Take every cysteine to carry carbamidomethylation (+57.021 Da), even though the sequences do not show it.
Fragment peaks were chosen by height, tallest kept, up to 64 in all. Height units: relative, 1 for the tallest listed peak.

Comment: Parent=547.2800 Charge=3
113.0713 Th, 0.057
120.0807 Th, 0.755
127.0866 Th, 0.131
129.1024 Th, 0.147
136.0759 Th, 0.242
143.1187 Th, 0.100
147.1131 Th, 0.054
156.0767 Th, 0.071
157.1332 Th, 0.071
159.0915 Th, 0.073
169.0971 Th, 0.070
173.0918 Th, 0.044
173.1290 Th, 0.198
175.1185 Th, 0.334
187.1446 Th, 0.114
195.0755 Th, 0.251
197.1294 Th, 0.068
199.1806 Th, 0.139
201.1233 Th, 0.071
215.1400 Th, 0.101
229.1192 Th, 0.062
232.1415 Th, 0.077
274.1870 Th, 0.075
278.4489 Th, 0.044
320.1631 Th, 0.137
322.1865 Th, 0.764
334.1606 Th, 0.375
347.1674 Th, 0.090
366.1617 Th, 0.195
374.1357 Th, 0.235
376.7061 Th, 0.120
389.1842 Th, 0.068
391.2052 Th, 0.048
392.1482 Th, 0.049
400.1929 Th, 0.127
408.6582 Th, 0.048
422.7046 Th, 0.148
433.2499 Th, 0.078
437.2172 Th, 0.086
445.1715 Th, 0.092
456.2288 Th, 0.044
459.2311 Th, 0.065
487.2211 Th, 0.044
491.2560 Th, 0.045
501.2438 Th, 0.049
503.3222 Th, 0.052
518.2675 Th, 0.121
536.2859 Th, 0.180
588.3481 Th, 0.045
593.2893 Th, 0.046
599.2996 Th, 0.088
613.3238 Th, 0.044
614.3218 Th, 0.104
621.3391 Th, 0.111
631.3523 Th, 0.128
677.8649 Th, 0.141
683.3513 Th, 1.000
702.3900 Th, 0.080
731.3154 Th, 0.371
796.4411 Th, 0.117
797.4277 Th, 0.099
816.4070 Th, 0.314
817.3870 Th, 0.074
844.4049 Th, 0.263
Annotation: 175.1185 -> y1; 322.1865 -> y2; 437.2172 -> y3; 536.2859 -> y4; 683.3513 -> y5; 796.4411 -> y6; 487.2211 -> b5; 731.3154 -> b7; 366.1617 -> b7++; 844.4049 -> b8; 422.7046 -> b8++; 518.2675 -> y4-H2O; 459.2311 -> a5; 816.4070 -> a8; 120.0807 -> immonium F
Candidate: GGSREPM(ox)LLFVDFR
ID confidence: confident
Also possible: -
Theoretical neutral mass: 1638.8188 Da
Precursor mass error: -0.4 ppm
Backbone bonds with an ion: 8 of 13
Precursor neutral mass: 1638.818 Da
Residues the ladder does not order: G1-E5, P6-M7

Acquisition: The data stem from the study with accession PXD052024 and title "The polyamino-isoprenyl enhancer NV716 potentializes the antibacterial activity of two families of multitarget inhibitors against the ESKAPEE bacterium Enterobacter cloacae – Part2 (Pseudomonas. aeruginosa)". The origin of the sample is Pseudomonas aeruginosa BWHPSA046. Sample conditions: strain: PAO1; material: total cell lysate; extract: streptavidin enrichment of desthiobiotin-clicked proteins. The sample was digested using trypsin. Source instrument: Q Exactive Plus. Processing: isotope clusters collapsed and converted to charge 1; other peaks left as measured.